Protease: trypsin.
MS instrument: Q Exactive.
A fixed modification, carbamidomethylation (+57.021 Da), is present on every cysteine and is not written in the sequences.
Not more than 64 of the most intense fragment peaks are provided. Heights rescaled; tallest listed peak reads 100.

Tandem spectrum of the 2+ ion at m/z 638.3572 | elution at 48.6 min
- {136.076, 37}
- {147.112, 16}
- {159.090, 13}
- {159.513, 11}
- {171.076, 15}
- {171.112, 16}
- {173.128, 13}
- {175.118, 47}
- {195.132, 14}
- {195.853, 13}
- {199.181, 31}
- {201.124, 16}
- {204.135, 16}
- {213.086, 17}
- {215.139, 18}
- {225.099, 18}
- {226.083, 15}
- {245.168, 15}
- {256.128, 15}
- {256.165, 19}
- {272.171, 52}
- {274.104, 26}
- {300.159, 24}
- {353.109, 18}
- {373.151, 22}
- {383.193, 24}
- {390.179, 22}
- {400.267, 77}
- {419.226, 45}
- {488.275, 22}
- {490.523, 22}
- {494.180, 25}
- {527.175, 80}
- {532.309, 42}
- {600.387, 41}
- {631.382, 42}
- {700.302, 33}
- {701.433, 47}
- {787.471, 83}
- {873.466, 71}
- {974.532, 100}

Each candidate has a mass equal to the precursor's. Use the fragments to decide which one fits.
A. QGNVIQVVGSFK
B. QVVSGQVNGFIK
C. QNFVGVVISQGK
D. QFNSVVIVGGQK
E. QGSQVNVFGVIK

The answer is C, QNFVGVVISQGK.

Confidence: 0.99
Explained peaks: 147.112 -> y1, 204.135 -> y2, 225.099 -> b2-H2O, 226.083 -> b2-NH3, 256.165 -> internal VGV, 373.151 -> b3-NH3, 390.179 -> b3, 419.226 -> y4, 532.309 -> y5, 631.382 -> y6, 787.471 -> y8